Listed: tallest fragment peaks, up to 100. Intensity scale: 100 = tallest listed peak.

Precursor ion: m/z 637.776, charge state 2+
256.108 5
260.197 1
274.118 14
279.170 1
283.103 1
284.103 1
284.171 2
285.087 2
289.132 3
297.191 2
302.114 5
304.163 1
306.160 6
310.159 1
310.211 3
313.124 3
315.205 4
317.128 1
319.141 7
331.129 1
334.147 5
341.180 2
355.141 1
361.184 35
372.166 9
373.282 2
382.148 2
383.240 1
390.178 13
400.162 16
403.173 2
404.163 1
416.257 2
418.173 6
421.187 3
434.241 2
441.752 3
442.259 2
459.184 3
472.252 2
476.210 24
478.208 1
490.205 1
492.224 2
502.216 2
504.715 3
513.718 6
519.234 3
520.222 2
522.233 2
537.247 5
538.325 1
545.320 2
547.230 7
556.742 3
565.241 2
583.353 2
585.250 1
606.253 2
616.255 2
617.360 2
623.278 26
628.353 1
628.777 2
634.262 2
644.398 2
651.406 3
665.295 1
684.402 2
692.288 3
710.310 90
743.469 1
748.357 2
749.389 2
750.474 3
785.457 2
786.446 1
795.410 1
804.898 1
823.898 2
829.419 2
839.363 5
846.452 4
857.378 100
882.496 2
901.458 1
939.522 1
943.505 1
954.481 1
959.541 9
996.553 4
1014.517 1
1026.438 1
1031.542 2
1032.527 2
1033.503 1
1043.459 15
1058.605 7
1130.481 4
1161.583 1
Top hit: SGSWFSFN[Deamidated]GER (0.99)
Formula: C57H75N15O19 | Monoisotopic mass: 1273.5364 Da | Share of listed intensity explained: 70% | Backbone bonds with an ion: 8 of 10 | Measured neutral mass: 1273.537 Da | Order not fixed by the main ion series: S1-G2, E10-R11
Identified fragments: 857.378 y(7), 710.310 y(6), 361.184 y(3), 623.278 y(5), 476.210 y(4), 400.162 b(4)-H2O, 1043.459 y(8), 274.118 internal SW, 390.178 a(4), 547.230 b(5)-H2O, 418.173 b(4), 513.718 y(8)-NH3++, 839.363 y(7)-H2O, 537.247 a(5), 256.108 internal SW-H2O, 1130.481 y(9), 421.187 internal SWF, 556.742 y(9)-H2O++, 459.184 y(4)-NH3, 403.173 internal SWF-H2O, 565.241 b(5), 634.262 b(6)-H2O, 628.777 precursor-H2O++, 522.233 y(8)++, 606.253 y(5)-NH3, 304.163 y(2), 585.250 y(10)-H2O++, 1026.438 y(8)-NH3, 478.208 internal GSWF

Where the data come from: Sampled organism(s): Myxococcus xanthus DK 1622. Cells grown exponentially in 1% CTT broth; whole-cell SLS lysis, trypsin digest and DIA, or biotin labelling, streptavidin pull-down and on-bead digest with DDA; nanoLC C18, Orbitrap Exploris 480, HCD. Sample details: strain: DK1622 background; material: cells. Cleaved with trypsin. Fragmentation: HCD; instrument: Orbitrap Exploris 480.